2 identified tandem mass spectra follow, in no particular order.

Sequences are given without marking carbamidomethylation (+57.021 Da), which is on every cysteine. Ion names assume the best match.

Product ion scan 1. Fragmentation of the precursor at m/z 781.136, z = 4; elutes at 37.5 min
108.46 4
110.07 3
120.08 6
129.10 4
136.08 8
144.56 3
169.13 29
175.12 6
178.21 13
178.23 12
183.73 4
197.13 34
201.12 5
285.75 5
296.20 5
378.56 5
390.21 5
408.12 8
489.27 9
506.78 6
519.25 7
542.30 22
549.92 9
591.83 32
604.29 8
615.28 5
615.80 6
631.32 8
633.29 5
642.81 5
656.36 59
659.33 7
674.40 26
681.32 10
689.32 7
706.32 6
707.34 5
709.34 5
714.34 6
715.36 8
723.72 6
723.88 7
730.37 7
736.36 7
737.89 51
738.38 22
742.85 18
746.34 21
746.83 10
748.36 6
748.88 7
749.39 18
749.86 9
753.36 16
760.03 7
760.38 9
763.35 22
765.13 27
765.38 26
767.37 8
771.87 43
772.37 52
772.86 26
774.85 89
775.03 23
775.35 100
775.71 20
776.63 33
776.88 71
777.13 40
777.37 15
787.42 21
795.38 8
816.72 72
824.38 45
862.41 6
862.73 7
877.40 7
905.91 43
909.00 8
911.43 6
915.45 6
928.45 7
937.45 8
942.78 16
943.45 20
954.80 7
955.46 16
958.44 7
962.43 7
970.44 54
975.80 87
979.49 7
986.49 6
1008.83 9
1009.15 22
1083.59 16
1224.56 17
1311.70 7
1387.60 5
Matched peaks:
mz,ion
175.12,y1 +R
390.21,y4 +GGT
519.25,y5 +E
615.80,y11++
689.32,y12++ +M(+15.99)
746.34,y13++ +N
774.85,y14++ +G
824.38,y15++ +V
549.92,y15+++
905.91,y16++ +Y
604.29,y16+++
970.44,y17++ +E
1224.56,y23++
816.72,y23+++
862.41,y24+++ +H
942.78,y26+++ +QI
707.34,y26++++
975.80,y27+++ +V
1008.83,y28+++ +V
197.13,b2 +PV
296.20,b3 +V
674.40,b6 +QIH
506.78,b10++
1083.59,b11 +A
542.30,b11++
591.83,b12++ +V
1311.70,b13 +E
656.36,b13++
737.89,b14++ +Y
787.42,b15++ +V
911.43,b25+++
714.34,y13-CH4SO++
742.85,y14-CH4SO++
937.45,b18-H2O++
169.13,a2
765.13,p-CH4SO++++
776.63,p-H2O++++
776.88,p-NH3++++
110.07,imm(H)
136.08,imm(Y)
738.38,b14++ 13C
746.83,y13++ 13C
765.38,p-CH4SO++++ 13C
775.35,y14++ 13C
777.13,p-NH3++++ 13C
1009.15,y28+++ 13C
Top candidate: PVVQIHPPSGAVEYVGNM(+15.99)TLTCHVEGGTR
Probability: 90%
Modified residues: oxidation on M18

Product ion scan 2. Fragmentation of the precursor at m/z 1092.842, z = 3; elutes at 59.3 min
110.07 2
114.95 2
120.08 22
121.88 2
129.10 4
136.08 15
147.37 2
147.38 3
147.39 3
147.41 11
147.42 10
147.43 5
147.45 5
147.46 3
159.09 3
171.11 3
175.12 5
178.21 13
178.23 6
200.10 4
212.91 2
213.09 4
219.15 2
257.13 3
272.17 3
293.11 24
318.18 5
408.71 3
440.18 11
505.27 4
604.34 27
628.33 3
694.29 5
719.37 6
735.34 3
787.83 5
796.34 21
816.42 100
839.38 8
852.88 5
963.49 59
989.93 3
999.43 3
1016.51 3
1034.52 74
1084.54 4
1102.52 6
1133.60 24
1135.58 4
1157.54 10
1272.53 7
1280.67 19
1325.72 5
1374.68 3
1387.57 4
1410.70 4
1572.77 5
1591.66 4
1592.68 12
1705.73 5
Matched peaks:
mz,ion
175.12,y1 +R
505.27,y5
604.34,y6 +V
719.37,y7 +D
816.42,y8 +P
408.71,y8++
963.49,y9 +F
1034.52,y10 +A
1133.60,y11 +V
1280.67,y12 +F
1572.77,y14 +YE
200.10,b2 +AQ
1272.53,b12
1387.57,b13 +D
694.29,b13++
1591.66,b15 +FG
796.34,b15++
852.88,b16++ +I
1016.51,y10-H2O
787.83,b15-NH3++
989.93,b18-H2O++
171.11,internal GI
213.09,internal PD
293.11,internal YE
318.18,internal FGI
440.18,internal YEF
110.07,imm(H)
120.08,imm(F)
136.08,imm(Y)
Top candidate: AQTFSGHEDALDDFGIYEFVAFPDVSGVSR
Probability: 99%
Modified residues: none

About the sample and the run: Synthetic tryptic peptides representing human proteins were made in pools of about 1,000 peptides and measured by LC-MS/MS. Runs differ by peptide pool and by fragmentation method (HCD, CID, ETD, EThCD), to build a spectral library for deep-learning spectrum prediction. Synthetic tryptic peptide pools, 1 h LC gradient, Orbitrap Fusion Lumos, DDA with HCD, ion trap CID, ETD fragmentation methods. Fragmented using HCD. Sample: chemically synthesised peptides.